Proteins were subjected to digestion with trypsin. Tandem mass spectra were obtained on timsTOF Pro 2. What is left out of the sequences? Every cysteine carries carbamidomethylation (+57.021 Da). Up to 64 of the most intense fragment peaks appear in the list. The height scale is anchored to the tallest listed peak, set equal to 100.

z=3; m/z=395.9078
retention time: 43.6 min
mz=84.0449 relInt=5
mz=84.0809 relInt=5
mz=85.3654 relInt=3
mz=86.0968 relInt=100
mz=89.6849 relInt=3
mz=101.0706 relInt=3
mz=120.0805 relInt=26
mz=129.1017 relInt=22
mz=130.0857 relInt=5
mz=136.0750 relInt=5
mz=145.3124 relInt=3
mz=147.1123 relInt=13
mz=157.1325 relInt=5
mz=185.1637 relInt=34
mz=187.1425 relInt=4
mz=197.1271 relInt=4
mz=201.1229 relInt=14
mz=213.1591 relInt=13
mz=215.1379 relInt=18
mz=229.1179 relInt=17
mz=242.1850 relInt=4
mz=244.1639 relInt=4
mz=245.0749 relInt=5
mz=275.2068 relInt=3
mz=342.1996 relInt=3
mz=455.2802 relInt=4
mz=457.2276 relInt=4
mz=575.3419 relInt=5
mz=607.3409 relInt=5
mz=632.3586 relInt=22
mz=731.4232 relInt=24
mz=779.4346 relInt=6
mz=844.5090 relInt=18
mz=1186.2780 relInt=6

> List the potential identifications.
IVELVDELKK, 0.99

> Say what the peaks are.
y1 (147.1123), y2 (275.2068), y5 (632.3586), y6 (731.4232), y7 (844.5090), b2 (213.1591), b3 (342.1996), b4 (455.2802), y1-H2O (129.1017), y1-NH3 (130.0857), a2 (185.1637), int. VE-CO (201.1229), int. VE (229.1179), int. LK (242.1850), int. DE (245.0749), int. ELVD (457.2276), E-H2O immonium (84.0449), K-NH3 immonium (84.0809), L/I immonium (86.0968)

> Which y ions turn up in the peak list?
y1, y2, y5, y6 and y7.

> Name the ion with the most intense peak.
Ion: L/I immonium. m/z: 86.0968. Corresponds to the immonium ion of leucine or isoleucine.

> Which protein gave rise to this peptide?
HIT domain-containing protein (GSPATT00028811001, A0BGV9), residues 75 to 84.

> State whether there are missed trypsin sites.
It contains 1, located after K9.